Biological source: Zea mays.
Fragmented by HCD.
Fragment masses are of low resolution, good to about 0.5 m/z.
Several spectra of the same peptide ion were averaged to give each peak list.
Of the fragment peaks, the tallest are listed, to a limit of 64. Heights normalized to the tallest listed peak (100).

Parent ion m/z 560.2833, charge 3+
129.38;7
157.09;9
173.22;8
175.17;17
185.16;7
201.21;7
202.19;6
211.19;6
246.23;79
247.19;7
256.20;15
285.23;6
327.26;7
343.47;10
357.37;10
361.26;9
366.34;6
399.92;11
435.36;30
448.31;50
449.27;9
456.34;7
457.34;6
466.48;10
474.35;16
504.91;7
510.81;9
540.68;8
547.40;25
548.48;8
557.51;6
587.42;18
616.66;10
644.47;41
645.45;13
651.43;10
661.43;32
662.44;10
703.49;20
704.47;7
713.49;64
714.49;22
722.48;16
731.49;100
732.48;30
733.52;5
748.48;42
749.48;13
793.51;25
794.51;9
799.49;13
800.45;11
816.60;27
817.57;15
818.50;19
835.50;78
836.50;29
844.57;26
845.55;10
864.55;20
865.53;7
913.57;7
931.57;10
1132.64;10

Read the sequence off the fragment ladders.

The precursor, m/z 560.2833 with charge state 3+, has neutral mass 1677.828 Da.

y series | from C-terminus | start H2O + H+ (19.018):
y1 175.17: +156.15 = R
y2 246.23: +71.06 = A
y3 361.26: +115.03 = D
y4 448.31: +87.05 = S
y5 547.40: +99.09 = V
y6 661.43: +114.03 = N
y7 748.48: +87.05 = S
y8 835.50: +87.02 = S
Interval from the last y ion to the full peptide (MH+): 843.34 = a gap (residues unknown)

b ladder, read from the N-terminal end, beginning with a proton (1.007):
b 474.35: +473.34 = a gap (residues unknown)
b 587.42: +113.07 = L/I
b 644.47: +57.05 = G
b 731.49: +87.02 = S
b 844.57: +113.08 = L/I
b 931.57: +87.00 = S
b 1132.64: +201.07 = a gap that fits N + S (order open)

Partial sequence: [473.34 Da]LGSLSSNVSDAR. Leu and Ile weigh the same, so both are written L.

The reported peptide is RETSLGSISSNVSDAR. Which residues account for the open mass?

The gap of 473.34 is RETS, calculated 473.223.
Its calculated mass is 1677.828 Da, and the precursor gives 1677.828.

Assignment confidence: confident, 99%
Explained peaks:
175.17  y1+ +R
246.23  y2+ +A
361.26  y3+ +D
448.31  y4+ +S
547.40  y5+ +V
661.43  y6+ +N
748.48  y7+ +S
835.50  y8+ +S
474.35  b4+
587.42  b5+ +L
644.47  b6+ +G
731.49  b7+ +S
366.34  b7++
844.57  b8+ +I
931.57  b9+ +S
466.48  b9++
1132.64  b11+ +SN
616.66  b12++ +V
818.50  y8-NH3+
456.34  b4-H2O+
713.49  b7-H2O+
913.57  b9-H2O+
703.49  a7+
449.27  y4+ 13C
548.48  y5+ 13C
645.45  b6+ 13C
662.44  y6+ 13C
732.48  b7+ 13C
749.48  y7+ 13C
836.50  y8+ 13C
845.55  b8+ 13C